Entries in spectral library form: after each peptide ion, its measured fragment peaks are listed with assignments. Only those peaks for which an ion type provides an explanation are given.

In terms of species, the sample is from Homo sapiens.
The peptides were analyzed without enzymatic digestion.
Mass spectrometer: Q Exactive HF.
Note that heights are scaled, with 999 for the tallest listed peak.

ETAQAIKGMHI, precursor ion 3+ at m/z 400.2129
880.467:999 y8-NH3
86.097:900 imm L/I
769.437:785 y7
585.317:689 y5
968.536:506 y9
110.072:453 imm H
84.045:452 imm E-H2O
457.223:412 y4
200.103:388 int AQ
269.161:299 y2
897.496:293 y8
102.055:195 a1
101.071:190 imm Q
454.222:181 int KGMH
213.087:166 b2-H2O
84.081:158 imm K-NH3
132.102:139 y1
293.163:138 y5²⁺
698.398:126 y6
145.097:100 int TA-CO
326.127:74 int GMH
301.151:70 int TAQ
349.704:59 y6²⁺
284.649:56 y5-NH3²⁺
284.123:52 b3-H2O
476.259:52 y9-NH3²⁺
271.140:52 int AQA
173.092:50 int TA
203.103:33 a2
242.186:32 int IK
Confidence: firm